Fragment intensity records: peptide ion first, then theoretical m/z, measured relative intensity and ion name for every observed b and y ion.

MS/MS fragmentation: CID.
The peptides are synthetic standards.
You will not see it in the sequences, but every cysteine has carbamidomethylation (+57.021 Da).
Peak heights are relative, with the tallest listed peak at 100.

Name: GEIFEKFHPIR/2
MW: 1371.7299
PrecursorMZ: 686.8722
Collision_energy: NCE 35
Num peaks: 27
288.203 2 y2
300.155 10 b3
335.195 1 y5++
352.684 1 b6++
385.256 68 y3
399.243 8 y6++
426.219 1 b7++
447.224 4 b4
463.764 6 y7++
494.748 1 b8++
522.315 75 y4
537.298 32 y8++
543.274 1 b9++
576.266 10 b5
593.840 88 y9++
599.816 2 b10++
658.362 4 y10++
669.383 100 y5
704.361 4 b6
797.478 65 y6
851.430 33 b7
926.521 43 y7
988.489 48 b8
1073.589 27 y8
1085.542 1 b9
1186.673 3 y9
1198.625 16 b10

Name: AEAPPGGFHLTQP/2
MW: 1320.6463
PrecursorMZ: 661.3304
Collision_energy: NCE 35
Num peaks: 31
201.087 1 b2
244.129 1 y2
272.124 2 b3
345.177 1 y3
369.177 1 b4
400.208 1 y7++
428.719 1 y8++
432.704 1 b9++
458.261 1 y4
466.230 1 b5
477.246 1 y9++
489.246 1 b10++
523.251 1 b6
525.772 75 y10++
539.769 1 b11++
561.291 29 y11++
580.273 2 b7
595.320 21 y5
603.799 100 b12++
625.812 3 y12++
727.341 2 b8
742.388 1 y6
799.410 1 y7
856.431 1 y8
864.400 1 b9
953.484 7 y9
977.484 1 b10
1050.537 10 y10
1078.532 7 b11
1121.574 2 y11
1206.590 13 b12

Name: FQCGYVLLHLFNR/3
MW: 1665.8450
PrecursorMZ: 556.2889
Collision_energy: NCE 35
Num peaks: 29
175.119 1 y1
276.134 11 b2
289.162 1 y2
343.690 3 y5++
400.232 1 y6++
436.165 5 b3
436.230 5 y3
456.774 3 y7++
493.186 1 b4
506.309 2 y8++
549.314 3 y4
559.776 1 b9++
587.840 2 y9++
616.318 13 b10++
616.351 13 y10++
656.250 1 b5
686.373 4 y5
689.852 1 b11++
696.366 100 y11++
746.874 1 b12++
755.318 1 b6
760.396 2 y12++
799.457 1 y6
868.402 1 b7
912.541 1 y7
981.486 1 b8
1011.610 1 y8
1118.545 1 b9
1174.673 1 y9

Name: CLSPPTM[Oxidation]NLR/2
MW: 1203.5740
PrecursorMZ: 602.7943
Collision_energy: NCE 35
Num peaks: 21
175.119 1 y1
274.122 28 b2
288.203 1 y2
361.154 60 b3
374.195 2 y6++
402.246 2 y3
422.721 70 y7++
458.207 1 b4
466.237 20 y8++
522.779 1 y9++
549.281 3 y4
555.260 1 b5
650.329 1 y5
656.307 2 b6
747.382 7 y6
803.343 3 b7
844.435 100 y7
917.386 1 b8
931.467 56 y8
1030.470 3 b9
1044.551 1 y9

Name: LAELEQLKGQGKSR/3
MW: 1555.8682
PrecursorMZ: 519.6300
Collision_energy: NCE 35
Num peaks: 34
175.119 1 y1
185.128 8 b2
224.137 1 y4++
262.151 1 y2
288.167 1 y5++
314.171 7 b3
316.677 4 y6++
380.725 6 y7++
390.246 1 y3
427.255 3 b4
437.267 5 y8++
447.267 5 y4
463.271 1 b8++
491.782 1 b9++
501.296 8 y9++
565.817 25 y10++
575.326 1 y5
584.322 1 b11++
622.359 36 y11++
632.347 7 y6
648.370 1 b12++
684.356 2 b6
686.881 100 y12++
691.886 1 b13++
722.399 34 y13++
760.442 1 y7
797.440 2 b7
873.526 1 y8
925.535 1 b8
982.557 1 b9
1001.585 1 y9
1110.615 1 b10
1130.628 1 y10
1167.637 1 b11

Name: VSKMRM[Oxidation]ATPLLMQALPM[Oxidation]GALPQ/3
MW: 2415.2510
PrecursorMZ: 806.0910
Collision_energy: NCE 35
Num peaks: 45
244.129 6 y2
315.203 1 b3
357.213 1 y3
375.193 1 b6++
410.712 1 b7++
428.250 1 y4
446.243 1 b4
461.236 1 b8++
485.272 1 y5
509.762 1 b9++
566.304 1 b10++
602.344 1 b5
622.846 2 b11++
632.307 1 y6
688.367 3 b12++
729.360 5 y7
749.380 1 b6
752.396 2 b13++
787.914 4 b14++
820.417 1 b7
842.444 2 y8
844.456 7 b15++
892.983 1 b16++
913.481 1 y9
921.464 1 b8
966.501 1 b17++
995.011 1 b18++
1018.517 1 b9
1030.530 6 b19++
1041.540 1 y10
1051.535 1 y19++
1087.072 100 b20++
1115.583 1 y20++
1131.601 1 b10
1135.598 1 b21++
1172.580 1 y11
1244.685 1 b11
1285.664 1 y12
1375.726 1 b12
1398.748 1 y13
1495.801 1 y14
1503.784 1 b13
1596.849 1 y15
1667.886 1 y16
1687.906 1 b15